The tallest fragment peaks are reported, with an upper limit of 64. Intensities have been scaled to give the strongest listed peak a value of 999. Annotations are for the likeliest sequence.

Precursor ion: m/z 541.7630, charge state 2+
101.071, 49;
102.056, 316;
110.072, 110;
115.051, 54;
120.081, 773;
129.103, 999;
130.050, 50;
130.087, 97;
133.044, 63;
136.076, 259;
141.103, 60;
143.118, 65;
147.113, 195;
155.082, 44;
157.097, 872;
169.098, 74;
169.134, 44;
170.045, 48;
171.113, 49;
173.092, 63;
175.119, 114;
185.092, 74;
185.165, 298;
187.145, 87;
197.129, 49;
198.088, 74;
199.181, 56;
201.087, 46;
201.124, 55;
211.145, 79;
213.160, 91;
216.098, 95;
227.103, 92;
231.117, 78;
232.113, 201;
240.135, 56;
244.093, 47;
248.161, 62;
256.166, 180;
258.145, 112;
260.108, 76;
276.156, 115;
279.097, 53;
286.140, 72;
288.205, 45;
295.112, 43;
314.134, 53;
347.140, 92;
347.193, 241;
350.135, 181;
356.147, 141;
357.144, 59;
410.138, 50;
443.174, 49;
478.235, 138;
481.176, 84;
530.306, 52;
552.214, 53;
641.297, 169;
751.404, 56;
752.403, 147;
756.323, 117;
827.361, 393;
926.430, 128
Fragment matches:
129.103: a1
157.097: b1
827.361: y7
102.056: Imm-E
136.076: Imm-Y
347.193: y3
147.113: y1
350.135: int. ADY
256.166: b2
641.297: y5
478.235: y4
926.430: y8
756.323: y6
276.156: y2
258.145: y2-H2O
130.087: y1-NH3
481.176: int. ADYM
286.140: int. VAD
143.118: int. VA-CO
173.092: int. AE-CO
279.097: int. DY
410.138: int. DYM
171.113: int. VA
201.087: int. AE
295.112: int. YM
Proposed peptide: (carb)-LVADYMAEK
Match probability: 99%
Next best: -
Formula: C47H75N11O16S
Calculated monoisotopic mass: 1081.5114 Da
Intensity explained: 57%
Protein match: Alcohol dehydrogenase 6 (ADH6, P28332)
Location: 332-340
Organism: Homo sapiens
Precursor neutral mass: 1081.511 Da

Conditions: Organism(s): Homo sapiens. Experimental condition: material: liver tissue; method: LC-MS/MS, Q Exactive HF. Digest: trypsin. Tandem mass spectra were obtained by HCD.